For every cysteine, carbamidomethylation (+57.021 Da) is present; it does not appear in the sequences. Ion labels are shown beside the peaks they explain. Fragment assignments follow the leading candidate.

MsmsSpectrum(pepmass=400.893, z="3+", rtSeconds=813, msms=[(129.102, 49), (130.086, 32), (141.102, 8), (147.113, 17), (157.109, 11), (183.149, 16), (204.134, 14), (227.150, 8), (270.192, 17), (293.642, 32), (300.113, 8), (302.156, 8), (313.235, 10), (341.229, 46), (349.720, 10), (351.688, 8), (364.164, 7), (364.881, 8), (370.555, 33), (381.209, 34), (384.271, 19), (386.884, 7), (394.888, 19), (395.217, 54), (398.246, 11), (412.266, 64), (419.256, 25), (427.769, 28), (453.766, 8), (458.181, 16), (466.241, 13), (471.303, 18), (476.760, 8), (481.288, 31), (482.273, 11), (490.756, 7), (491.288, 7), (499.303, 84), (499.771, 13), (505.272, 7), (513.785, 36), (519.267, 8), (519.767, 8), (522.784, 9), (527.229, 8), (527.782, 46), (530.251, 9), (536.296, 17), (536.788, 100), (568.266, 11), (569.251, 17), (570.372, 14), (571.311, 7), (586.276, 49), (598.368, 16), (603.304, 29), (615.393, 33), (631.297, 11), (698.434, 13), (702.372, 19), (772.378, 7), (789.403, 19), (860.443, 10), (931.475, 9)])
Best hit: no confident match

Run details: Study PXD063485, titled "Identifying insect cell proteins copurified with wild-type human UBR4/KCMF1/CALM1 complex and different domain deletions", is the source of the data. Sample organism: Trichoplusia ni. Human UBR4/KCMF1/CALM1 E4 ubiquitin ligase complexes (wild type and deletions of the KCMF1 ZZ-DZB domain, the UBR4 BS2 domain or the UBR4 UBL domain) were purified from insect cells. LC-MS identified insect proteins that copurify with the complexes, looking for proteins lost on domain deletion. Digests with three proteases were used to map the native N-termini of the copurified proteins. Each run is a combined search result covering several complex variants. The sample: strain: High Five cells; material: purified recombinant human UBR4/KCMF1/CALM1 complex with copurified insect proteins; extract: HisTrap affinity and size-exclusion purification. The protein sample was treated with trypsin for digestion. Instrument = Orbitrap Exploris 480; fragmentation = HCD.